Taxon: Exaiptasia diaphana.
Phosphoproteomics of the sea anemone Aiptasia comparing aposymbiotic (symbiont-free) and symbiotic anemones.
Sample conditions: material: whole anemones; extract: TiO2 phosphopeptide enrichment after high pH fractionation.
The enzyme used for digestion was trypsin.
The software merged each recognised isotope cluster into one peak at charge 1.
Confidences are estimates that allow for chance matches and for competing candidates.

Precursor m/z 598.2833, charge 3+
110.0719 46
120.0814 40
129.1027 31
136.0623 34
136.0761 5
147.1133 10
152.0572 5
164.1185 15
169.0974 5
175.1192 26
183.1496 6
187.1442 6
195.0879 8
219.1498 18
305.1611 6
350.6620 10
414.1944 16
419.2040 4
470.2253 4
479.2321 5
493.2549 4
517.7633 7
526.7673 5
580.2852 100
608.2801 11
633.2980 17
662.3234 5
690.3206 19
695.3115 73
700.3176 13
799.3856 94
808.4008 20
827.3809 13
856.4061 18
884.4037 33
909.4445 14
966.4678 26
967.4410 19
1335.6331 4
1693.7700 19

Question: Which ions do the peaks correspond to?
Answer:
ion	m/z
y1+	175.12
y4+	493.25
y5+	580.29
y6+	695.31
y7+	808.40
y8+	909.44
y9+	966.47
y15+	1693.77
b5+	633.30
b6+	690.32
b7+	827.38
b7++	414.19
b8+	884.40
y2-NH3+	305.16
y3-NH3+	419.20
b9-H2O+	967.44
a2+	219.15
a6+	662.32
a7+	799.39
a8+	856.41
GH internal	195.09
Imm-H	110.07
Imm-F	120.08

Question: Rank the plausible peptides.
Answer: VFDRDGHGTIDSGNFR
Estimated probability: 0.99
Not ruled out: none

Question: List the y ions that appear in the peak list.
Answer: y1, y4, y5, y6, y7, y8, y9 and y15.

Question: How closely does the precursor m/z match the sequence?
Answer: The error is -0.4 ppm, given a calculated m/z of 598.2836.